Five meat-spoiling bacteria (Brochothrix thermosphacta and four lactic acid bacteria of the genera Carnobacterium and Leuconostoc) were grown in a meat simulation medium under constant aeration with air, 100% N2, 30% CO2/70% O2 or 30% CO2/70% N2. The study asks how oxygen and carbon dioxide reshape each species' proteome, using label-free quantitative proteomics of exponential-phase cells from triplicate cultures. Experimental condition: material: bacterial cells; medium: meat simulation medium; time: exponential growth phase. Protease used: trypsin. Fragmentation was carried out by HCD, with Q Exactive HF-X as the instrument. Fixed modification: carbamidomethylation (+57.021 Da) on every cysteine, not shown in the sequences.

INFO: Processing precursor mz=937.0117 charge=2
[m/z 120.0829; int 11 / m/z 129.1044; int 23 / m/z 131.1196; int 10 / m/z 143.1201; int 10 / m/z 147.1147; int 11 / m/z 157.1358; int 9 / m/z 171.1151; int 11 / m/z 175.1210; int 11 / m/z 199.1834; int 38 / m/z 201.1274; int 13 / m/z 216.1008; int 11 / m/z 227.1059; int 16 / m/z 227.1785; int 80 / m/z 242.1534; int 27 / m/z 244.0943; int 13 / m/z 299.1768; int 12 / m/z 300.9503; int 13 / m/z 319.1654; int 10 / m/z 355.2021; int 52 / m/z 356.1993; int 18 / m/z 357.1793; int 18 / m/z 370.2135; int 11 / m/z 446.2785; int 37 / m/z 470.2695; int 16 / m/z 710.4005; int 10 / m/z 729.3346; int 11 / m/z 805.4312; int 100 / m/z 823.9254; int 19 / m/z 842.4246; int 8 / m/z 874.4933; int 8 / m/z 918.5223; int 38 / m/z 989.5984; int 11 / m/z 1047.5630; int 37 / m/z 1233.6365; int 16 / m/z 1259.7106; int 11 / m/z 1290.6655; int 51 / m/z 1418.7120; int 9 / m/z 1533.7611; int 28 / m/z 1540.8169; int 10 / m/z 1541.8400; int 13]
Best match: ILIN(deam)QGWELPFDGTIR
Chance of being right: 98%
Lower-ranked matches: none
PTMs: deamidation on N4 | Calculated monoisotopic mass: 1871.9781 Da | Precursor mass error: +16.4 ppm | Protein match: Glycine--tRNA ligase beta subunit (glyS, A0A1D2LCX4) | Observed mass: 1872.009 Da | Order taken from the database: P10-D12, G13-I15
Labelled peaks: y_7 805.4312 | b_2 227.1785 | y_11 1290.6655 | y_8 918.5223 | a_2 199.1834 | y_4 446.2785 | y_9 1047.5630 | y_13 1533.7611 | y_14^2 823.9254 | int IN(deam)Q 357.1793 | int LIN(deam)Q 470.2695 | y_10 1233.6365 | int N(deam)Q 244.0943 | y_1 175.1210 | int N(deam)Q-CO 216.1008 | imm(F) 120.0829 | y_12 1418.7120